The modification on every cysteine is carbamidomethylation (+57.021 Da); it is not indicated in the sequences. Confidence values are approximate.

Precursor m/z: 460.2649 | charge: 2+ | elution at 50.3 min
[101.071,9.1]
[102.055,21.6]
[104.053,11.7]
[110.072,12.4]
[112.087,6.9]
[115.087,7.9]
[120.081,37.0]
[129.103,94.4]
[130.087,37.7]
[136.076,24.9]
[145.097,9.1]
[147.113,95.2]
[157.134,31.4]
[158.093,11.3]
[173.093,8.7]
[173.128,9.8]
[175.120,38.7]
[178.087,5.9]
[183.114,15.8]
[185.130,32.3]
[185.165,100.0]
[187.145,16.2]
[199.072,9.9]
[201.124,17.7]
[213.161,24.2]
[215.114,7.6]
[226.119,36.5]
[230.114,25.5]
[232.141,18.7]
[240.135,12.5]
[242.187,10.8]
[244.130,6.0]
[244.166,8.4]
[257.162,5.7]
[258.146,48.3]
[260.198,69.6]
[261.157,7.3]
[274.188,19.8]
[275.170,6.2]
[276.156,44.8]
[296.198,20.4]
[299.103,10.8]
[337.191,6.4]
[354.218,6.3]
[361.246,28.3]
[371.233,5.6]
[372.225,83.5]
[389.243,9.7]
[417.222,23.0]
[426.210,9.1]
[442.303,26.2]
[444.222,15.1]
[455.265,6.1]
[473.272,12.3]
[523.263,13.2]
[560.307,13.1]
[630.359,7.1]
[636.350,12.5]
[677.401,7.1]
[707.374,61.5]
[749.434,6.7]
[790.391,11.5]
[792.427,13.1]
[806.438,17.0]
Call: IVFSTPQK
Conf.: very high, 99%
Theoretical neutral mass: 918.5175 Da
Mass error: -2.4 ppm
Intensity explained: 45%
Bond coverage: 7 of 7
Precursor neutral mass: 918.515 Da
Annotation: 185.165 [a2]; 147.113 [y1]; 129.103 [y1-H2O]; 372.225 [y3]; 707.374 [y6]; 258.146 [y2-NH3]; 130.087 [y1-NH3]; 120.081 [imm. F]; 213.161 [b2]; 806.438 [y7]; 560.307 [y5]; 473.272 [y4]; 101.071 [imm. Q]; 275.170 [y2]; 455.265 [y4-H2O]; 257.162 [y2-H2O]

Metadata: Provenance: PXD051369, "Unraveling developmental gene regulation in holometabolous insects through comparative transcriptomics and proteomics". Species sampled: Bombyx mori. Developmental time course of the silkworm Bombyx mori covering egg, larval, pupal and adult stages, profiled by paired proteomics and 3' RNA-seq from the same whole-animal samples. Five pooled replicates per timepoint were measured by label-free single-shot proteomics to characterise stage-specific protein dynamics and compare them with transcripts and with Drosophila melanogaster. The sample: material: whole animal; time: pupa, day 3 post-pupation; stage: pupa. The protease used was trypsin. Note that the data were acquired on Orbitrap Exploris 480 with HCD fragmentation.